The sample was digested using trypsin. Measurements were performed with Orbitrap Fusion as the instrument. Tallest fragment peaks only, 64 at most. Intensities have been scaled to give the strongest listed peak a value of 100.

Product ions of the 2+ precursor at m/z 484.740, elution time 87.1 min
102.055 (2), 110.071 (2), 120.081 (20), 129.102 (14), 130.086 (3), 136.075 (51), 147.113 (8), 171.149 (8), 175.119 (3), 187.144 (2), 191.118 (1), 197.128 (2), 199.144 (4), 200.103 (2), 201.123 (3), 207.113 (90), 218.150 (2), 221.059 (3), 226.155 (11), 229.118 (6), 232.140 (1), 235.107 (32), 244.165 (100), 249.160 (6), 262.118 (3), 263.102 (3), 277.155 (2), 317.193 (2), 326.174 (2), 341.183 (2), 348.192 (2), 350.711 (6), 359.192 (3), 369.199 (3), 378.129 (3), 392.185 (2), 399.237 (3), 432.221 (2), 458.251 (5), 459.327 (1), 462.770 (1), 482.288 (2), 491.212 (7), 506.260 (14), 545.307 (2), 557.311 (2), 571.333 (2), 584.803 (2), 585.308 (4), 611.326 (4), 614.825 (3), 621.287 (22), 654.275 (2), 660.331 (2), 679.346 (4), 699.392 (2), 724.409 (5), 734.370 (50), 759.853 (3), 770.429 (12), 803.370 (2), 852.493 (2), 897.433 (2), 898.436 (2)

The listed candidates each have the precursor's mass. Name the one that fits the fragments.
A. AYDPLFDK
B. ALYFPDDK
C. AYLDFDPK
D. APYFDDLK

(C)
b and y ions with a match: 4 for A, 4 for B, 9 for C and 2 for D.

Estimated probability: 99%
Fragment assignments: 120.081 F immonium | 129.102 y1-H2O | 130.086 y1-NH3 | 136.075 Y immonium | 147.113 y1 | 201.123 internal LD-CO | 207.113 a2 | 226.155 y2-H2O | 229.118 internal LD | 235.107 b2 | 244.165 y2 | 249.160 internal YL-CO | 263.102 internal DF | 277.155 internal YL | 341.183 y3-H2O | 348.192 b3 | 359.192 y3 | 378.129 internal DFD | 491.212 internal LDFD | 506.260 y4 | 621.287 y5 | 734.370 y6 | 897.433 y7